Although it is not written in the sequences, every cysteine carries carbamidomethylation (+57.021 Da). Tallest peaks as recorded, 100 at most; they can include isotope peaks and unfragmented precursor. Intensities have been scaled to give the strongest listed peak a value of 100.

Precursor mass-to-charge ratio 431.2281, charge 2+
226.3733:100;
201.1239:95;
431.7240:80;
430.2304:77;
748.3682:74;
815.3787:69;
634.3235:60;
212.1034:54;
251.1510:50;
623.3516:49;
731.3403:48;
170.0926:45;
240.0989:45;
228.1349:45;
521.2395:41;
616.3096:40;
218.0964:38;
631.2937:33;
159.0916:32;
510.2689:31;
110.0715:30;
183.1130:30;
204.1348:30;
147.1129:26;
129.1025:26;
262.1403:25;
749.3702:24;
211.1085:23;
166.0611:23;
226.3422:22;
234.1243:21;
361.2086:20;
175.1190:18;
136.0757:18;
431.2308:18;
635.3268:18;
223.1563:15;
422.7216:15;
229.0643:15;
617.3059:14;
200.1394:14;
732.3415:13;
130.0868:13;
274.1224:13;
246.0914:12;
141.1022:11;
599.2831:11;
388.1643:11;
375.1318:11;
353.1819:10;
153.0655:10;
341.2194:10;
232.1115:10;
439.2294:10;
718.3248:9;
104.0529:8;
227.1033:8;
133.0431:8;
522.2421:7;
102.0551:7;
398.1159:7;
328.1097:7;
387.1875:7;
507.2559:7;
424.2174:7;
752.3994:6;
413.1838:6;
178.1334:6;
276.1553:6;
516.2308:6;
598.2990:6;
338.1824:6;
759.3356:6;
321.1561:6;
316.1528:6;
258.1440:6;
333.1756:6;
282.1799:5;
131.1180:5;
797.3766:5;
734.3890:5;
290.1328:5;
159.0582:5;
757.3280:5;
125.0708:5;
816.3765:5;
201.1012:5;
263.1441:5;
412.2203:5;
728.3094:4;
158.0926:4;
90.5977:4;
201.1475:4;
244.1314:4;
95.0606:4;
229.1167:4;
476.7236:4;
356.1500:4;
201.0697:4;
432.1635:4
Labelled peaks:
m/z 748.3682: y6
m/z 634.3235: y5
m/z 731.3403: y6-NH3
m/z 228.1349: b2
m/z 521.2395: y4
m/z 616.3096: y5-H2O
m/z 147.1129: y1
m/z 129.1025: y1-H2O
m/z 262.1403: y2
m/z 749.3702: y6 M+1
m/z 211.1085: b2-NH3
m/z 361.2086: y3
m/z 431.2308: p++
m/z 635.3268: y5 M+1
m/z 200.1394: a2
m/z 732.3415: y6-NH3 M+1
m/z 130.0868: y1-NH3
m/z 388.1643: int(NLC)
m/z 375.1318: int(CVD)
m/z 341.2194: b3
m/z 133.0431: imm C(cam)
m/z 522.2421: y4 M+1
m/z 263.1441: y2 M+1
m/z 244.1314: y2-H2O
Best hit: LNLCVDK (secure)
Mass error: -1.1 ppm | Explained intensity: 30% | From protein: Protein ITPRID2 (ITPRID2, P28290) | Protein positions: 302-308
Another precursor seems to contribute: ASPPATYR, charge 2, m/z 431.72; its peaks: y1 175.1190, y2 338.1824, b4 353.1819, b5 424.2174, y3 439.2294, y4 510.2689

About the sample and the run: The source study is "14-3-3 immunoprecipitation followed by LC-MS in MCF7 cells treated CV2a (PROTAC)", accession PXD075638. The sample comes from Homo sapiens. Sample details: strain: MCF7; material: cells; extract: pan-14-3-3 immunoprecipitation. The enzyme used for digestion was trypsin. Acquired on Orbitrap Exploris 480 with HCD.